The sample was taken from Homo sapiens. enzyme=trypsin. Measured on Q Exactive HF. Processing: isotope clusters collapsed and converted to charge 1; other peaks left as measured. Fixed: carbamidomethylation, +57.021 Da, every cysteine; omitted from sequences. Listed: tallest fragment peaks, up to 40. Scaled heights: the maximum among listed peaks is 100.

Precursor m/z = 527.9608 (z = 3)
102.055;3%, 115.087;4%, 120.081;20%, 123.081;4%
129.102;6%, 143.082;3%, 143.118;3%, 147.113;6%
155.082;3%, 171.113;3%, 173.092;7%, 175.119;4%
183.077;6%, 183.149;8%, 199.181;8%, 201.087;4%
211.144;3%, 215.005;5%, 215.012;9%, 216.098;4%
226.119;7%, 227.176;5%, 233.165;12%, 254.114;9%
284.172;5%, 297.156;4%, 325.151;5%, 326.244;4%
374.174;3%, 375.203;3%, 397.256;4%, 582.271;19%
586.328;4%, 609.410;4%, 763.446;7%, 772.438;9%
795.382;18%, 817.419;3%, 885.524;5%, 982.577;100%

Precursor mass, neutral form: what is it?
(m/z − 1.00728) × 3 = 1580.861 Da.

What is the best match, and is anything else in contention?
EAAASGLPLM[Dioxidation]VIIHK
Estimated confidence: 90%

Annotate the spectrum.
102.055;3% [a1+], 115.087;4% [int(AA-CO)], 120.081;20% [?], 123.081;4% [?]
129.102;6% [y1-H2O+], 143.082;3% [int(AA)], 143.118;3% [int(GL-CO)], 147.113;6% [y1+]
155.082;3% [?], 171.113;3% [int(GL)], 173.092;7% [a2+], 175.119;4% [?]
183.077;6% [b2-H2O+], 183.149;8% [int(LP-CO)], 199.181;8% [int(II-CO)], 201.087;4% [b2+]
211.144;3% [int(LP)], 215.005;5% [?], 215.012;9% [?], 216.098;4% [int(ASG)]
226.119;7% [?], 227.176;5% [int(II)], 233.165;12% [?], 254.114;9% [b3-H2O+]
284.172;5% [y2+], 297.156;4% [?], 325.151;5% [b4-H2O+], 326.244;4% [int(VII)]
374.174;3% [int(PLM[Dioxidation])], 375.203;3% [?], 397.256;4% [y3+], 582.271;19% [?]
586.328;4% [int(PLM[Dioxidation]VI)], 609.410;4% [y5+], 763.446;7% [?], 772.438;9% [y6+]
795.382;18% [?], 817.419;3% [?], 885.524;5% [y7+], 982.577;100% [y8+]

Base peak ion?
The peak at m/z 982.577 comes from y8+, that is, the last 8 residues (PLMVIIHK), charge 1+.

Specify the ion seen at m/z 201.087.
m/z 201.087: b2+, the first 2 residues (EA), charge 1+.